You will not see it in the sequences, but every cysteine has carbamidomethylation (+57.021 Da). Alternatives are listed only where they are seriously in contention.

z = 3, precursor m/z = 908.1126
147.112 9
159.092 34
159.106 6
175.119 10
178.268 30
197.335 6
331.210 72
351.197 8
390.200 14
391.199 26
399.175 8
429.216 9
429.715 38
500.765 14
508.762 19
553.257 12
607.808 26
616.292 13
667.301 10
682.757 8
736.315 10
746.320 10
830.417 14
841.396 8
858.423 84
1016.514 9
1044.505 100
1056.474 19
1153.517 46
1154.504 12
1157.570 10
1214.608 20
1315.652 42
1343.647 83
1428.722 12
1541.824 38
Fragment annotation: y1 147.112 | y3 390.200 | y4 553.257 | y5 667.301 | y10 1056.474 | y11 1153.517 | b6 616.292 | b8 858.423 | b8²⁺ 429.715 | b9 1044.505 | b10 1157.570 | b11 1214.608 | b11²⁺ 607.808 | b12 1343.647 | b8-NH3 841.396 | a9 1016.514 | a12 1315.652 | internal LEW 429.216 | immonium W 159.092
Match: (-17.03)-QRPGHGLEWIGEILPGSGSTNYNEK (prob. 99%)
PTMs: cyclisation to pyroglutamate on the N-terminus | Theoretical neutral mass: 2721.3147 Da | Mass error: +0.5 ppm | Bonds covered: 12 of 24 | Order not fixed by the main ion series: Q1-G6, L7-E8, G16-T20, N23-E24

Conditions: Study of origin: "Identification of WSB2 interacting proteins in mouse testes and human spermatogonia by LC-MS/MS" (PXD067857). The study covers Homo sapiens and Mus musculus. Digestion protease: trypsin. Mass spectrometer: Orbitrap Fusion Lumos. Peaks come from MaxQuant's processed lists, in which most multiply charged fragments are given as 1+.